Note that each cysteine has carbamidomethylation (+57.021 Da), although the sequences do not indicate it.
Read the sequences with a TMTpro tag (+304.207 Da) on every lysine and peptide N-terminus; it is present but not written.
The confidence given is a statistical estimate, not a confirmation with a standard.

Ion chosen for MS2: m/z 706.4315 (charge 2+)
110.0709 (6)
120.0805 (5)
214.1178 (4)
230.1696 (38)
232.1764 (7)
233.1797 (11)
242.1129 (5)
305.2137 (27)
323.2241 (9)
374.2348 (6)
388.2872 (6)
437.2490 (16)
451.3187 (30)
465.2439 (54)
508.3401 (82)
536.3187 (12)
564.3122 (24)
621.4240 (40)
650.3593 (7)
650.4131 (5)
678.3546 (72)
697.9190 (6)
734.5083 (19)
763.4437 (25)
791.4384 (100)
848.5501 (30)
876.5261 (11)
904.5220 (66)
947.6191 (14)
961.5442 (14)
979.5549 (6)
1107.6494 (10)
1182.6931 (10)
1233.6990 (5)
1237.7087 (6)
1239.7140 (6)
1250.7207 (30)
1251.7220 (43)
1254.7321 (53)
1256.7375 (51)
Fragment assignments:
m/z 451.3187: y1
m/z 508.3401: y2
m/z 621.4240: y3
m/z 734.5083: y4
m/z 848.5501: y5
m/z 947.6191: y6
m/z 465.2439: b1
m/z 564.3122: b2
m/z 678.3546: b3
m/z 791.4384: b4
m/z 904.5220: b5
m/z 961.5442: b6
m/z 437.2490: a1
m/z 536.3187: a2
m/z 650.3593: a3
m/z 763.4437: a4
m/z 876.5261: a5
m/z 697.9190: precursor-NH3^2
m/z 214.1178: int(VN)
m/z 305.2137: tag ion
Best hit: CVNLIGK (confidence 99%)
Formula: C50[13C]14H112N12[15N]4O16S
Mass error: -2.1 ppm
Explained intensity: 67%
Cleavages seen: 6 of 6
Protein match: Fibrillin-1 (FBN1, P35555)
Neutral mass: 1410.848 Da

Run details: Taxonomy: Homo sapiens. The peptides come from proteins digested with trypsin. The peptide ions were fragmented by HCD; the mass spectrometer was Orbitrap Exploris 480.